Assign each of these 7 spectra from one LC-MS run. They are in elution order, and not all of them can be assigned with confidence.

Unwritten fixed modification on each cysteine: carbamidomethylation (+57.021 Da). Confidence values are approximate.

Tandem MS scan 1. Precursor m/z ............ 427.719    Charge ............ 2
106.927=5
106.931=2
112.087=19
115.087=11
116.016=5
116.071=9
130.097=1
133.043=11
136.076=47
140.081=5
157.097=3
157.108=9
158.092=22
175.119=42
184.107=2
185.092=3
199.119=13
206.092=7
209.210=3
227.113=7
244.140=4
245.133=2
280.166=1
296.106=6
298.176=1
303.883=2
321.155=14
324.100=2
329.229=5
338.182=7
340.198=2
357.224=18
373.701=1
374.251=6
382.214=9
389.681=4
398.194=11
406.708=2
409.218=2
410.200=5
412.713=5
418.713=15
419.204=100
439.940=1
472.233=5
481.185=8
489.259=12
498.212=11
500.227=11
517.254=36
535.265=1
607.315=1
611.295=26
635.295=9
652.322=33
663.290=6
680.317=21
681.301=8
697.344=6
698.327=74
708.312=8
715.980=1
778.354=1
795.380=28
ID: unknown
Observed mass: 853.423 Da

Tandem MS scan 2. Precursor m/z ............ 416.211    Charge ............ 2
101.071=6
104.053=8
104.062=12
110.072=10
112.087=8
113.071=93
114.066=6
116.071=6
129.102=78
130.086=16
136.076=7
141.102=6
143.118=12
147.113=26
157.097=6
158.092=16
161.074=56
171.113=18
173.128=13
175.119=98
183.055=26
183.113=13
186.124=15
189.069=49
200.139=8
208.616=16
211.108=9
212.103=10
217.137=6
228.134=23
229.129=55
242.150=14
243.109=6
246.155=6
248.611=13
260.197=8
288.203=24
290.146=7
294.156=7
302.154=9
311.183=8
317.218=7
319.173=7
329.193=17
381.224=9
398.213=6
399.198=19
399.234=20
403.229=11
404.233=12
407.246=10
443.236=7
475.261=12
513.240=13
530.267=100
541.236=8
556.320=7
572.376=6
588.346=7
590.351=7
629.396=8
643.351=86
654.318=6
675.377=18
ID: GMLNPGRS
Confidence in the match: toss-up
Observed mass: 830.407 Da
Fragment matches: 104.053 -> Imm-M | 112.087 -> Imm-R-NH3 | 161.074 -> a2 | 189.069 -> b2 | 208.616 -> y4(2+) | 302.154 -> b3 | 311.183 -> internal PGR | 319.173 -> y3 | 398.213 -> y4-H2O | 399.198 -> y4-NH3 | 530.267 -> y5 | 643.351 -> y6

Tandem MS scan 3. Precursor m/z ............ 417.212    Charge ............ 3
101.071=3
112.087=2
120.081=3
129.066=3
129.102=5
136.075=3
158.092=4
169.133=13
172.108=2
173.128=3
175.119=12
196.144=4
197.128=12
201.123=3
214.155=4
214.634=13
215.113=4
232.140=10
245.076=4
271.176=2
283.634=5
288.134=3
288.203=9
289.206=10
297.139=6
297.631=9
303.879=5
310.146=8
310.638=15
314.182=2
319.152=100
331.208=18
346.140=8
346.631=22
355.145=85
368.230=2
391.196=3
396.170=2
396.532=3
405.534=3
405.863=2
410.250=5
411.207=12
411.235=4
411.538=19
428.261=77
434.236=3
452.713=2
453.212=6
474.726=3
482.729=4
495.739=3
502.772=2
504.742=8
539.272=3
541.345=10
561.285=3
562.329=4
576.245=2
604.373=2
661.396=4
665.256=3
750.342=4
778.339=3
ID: no reliable match
Observed mass: 1248.614 Da

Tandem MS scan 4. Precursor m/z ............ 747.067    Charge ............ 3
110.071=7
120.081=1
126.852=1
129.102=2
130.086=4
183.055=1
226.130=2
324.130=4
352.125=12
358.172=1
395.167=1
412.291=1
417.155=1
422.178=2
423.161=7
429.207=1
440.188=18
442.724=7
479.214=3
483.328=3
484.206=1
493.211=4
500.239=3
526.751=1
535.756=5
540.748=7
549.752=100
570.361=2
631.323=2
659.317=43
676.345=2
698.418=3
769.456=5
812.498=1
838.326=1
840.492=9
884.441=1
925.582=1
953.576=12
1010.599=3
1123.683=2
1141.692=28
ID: no peptide assigned
Observed mass: 2238.179 Da

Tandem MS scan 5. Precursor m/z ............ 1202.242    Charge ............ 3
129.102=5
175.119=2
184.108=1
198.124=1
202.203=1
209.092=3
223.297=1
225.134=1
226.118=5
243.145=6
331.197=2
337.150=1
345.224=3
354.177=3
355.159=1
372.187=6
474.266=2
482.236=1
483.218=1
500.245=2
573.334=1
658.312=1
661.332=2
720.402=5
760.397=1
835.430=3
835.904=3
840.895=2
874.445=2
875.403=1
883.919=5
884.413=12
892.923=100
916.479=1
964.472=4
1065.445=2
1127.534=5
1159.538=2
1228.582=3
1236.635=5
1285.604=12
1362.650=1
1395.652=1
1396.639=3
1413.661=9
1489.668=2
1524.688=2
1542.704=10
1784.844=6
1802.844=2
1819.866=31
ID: no confident match
Observed mass: 3603.704 Da

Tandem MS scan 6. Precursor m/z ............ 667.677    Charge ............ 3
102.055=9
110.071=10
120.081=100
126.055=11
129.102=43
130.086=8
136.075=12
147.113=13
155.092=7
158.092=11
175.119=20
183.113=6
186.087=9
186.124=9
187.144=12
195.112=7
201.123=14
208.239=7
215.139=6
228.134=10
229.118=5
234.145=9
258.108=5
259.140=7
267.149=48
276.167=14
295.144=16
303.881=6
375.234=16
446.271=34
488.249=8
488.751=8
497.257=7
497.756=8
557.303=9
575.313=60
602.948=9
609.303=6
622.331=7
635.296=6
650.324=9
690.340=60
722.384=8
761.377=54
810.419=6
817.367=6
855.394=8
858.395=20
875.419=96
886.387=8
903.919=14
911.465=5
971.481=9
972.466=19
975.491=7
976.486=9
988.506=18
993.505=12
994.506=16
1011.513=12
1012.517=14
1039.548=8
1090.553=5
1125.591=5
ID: none found
Observed mass: 2000.009 Da

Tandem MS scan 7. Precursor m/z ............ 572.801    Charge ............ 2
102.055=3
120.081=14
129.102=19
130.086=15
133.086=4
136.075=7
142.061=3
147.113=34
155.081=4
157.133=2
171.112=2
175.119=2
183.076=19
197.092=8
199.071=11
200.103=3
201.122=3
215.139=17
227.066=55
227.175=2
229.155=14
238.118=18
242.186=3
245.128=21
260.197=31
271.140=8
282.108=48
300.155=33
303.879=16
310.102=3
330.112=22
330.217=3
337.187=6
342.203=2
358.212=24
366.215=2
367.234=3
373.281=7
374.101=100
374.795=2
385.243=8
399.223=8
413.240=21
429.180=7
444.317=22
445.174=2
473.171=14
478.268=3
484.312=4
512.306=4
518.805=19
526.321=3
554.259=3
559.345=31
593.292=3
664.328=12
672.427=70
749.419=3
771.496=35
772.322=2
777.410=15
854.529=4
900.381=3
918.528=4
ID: not identified
Observed mass: 1143.587 Da

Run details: The sample was taken from Homo sapiens. Sample conditions: material: right atrium biopsy; clinical group: mitral valve regurgitation; fraction: 2. Proteolysis: trypsin. Fragmentation: HCD; instrument: Q Exactive.